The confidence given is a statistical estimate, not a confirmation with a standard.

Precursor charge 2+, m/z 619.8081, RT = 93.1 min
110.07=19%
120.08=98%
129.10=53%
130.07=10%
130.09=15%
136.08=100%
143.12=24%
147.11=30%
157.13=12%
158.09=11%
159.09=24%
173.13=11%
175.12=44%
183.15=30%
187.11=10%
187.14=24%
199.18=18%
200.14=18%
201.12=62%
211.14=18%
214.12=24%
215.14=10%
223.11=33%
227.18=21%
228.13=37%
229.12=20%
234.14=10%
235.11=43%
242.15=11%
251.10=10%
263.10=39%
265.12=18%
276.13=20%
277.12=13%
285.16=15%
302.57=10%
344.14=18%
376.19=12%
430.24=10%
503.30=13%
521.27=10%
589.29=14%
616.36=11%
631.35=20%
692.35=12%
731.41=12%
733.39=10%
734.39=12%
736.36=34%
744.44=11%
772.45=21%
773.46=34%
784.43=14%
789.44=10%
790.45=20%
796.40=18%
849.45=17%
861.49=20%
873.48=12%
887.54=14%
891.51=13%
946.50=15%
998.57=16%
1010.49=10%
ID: DIDVFQTC[+57.0215]LK
Probability correct: 99%
Alternatives: none
Chemical formula: C54H87N13O18S | Calculated mass: 1237.6013 Da | Explained intensity: 24% | Bonds covered: 5 of 9 | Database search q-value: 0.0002 | Protein: Isoleucine--tRNA ligase, cytoplasmic (GEV33_000137, A0A8J6LKU0) | Organism: Tenebrio molitor | Order not fixed by the main ion series: D1-I2, F5-Q6, T7-L9
Peaks accounted for: 147.11 y(1), 521.27 y(4), 796.40 y(6), 1010.49 y(8), 229.12 b(2), 344.14 b(3), 129.10 y(1)-H2O, 130.09 y(1)-NH3, 201.12 a(2), 120.08 imm F

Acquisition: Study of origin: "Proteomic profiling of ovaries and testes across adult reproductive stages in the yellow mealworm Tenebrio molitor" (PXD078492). The sample under study is from Tenebrio molitor. The study profiles the proteomes of adult yellow mealworm gonads to follow reproductive ageing. Ovaries and testes were taken from one eclosion cohort at 1, 20 and 50 days after eclosion: newly emerged adults, peak oviposition and post-peak. The sample: material: ovary; time: 1 days post-eclosion. Enzymatic digestion was performed using trypsin. Data were collected with HCD fragmentation on Q Exactive HF.